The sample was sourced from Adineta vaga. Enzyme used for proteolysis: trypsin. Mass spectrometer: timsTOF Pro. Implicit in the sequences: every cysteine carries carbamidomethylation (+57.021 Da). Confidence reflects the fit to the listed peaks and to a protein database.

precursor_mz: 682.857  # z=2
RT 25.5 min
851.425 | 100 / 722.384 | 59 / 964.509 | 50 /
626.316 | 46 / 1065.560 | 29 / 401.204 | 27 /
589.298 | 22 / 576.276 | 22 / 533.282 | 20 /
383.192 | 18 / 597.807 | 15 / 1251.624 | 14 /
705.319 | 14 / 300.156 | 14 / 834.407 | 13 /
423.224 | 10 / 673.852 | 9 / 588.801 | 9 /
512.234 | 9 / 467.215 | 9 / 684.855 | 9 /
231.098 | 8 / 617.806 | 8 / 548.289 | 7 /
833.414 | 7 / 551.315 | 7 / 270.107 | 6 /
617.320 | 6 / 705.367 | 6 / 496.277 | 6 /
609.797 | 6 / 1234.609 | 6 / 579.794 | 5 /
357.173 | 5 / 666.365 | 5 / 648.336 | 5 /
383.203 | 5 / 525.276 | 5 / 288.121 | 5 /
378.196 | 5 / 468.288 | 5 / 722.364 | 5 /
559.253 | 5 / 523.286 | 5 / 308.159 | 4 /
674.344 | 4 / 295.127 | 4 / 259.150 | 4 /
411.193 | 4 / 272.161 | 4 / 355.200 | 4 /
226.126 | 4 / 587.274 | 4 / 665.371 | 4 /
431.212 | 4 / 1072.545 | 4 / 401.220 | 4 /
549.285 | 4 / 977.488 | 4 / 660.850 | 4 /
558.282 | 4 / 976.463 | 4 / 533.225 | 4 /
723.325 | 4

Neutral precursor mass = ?
Take the m/z, subtract 1.00728, multiply what remains by 2, and you get 1363.699 Da.

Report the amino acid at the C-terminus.
Lysine, symbol K.

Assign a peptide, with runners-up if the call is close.
IGETIEGNKFEK
Confidence in the match: 0.99

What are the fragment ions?
231.098  int(ET)
270.107  int(GET-H2O)
272.161  a(3)
288.121  int(GET)
300.156  b(3)
383.192  b(4)-H2O
401.204  b(4)
423.224  y(3)
496.277  b(5)-H2O
533.282  y(9)^2
551.315  y(4)
588.801  y(10)-H2O^2
589.298  y(10)-NH3^2
597.807  y(10)^2
609.797  b(11)^2
617.806  y(11)-NH3^2
626.316  y(11)^2
648.336  y(5)-NH3
665.371  y(5)
673.852  parent-H2O^2
674.344  parent-NH3^2
705.367  y(6)-NH3
722.384  y(6)
833.414  y(7)-H2O
834.407  y(7)-NH3
851.425  y(7)
964.509  y(8)
1065.560  y(9)
1072.545  b(10)-NH3
1234.609  y(11)-NH3
1251.624  y(11)

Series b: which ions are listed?
b3, b4 and b11.

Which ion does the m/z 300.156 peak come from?
m/z 300.156 represents b(3), namely the first 3 residues (IGE), charge 1+.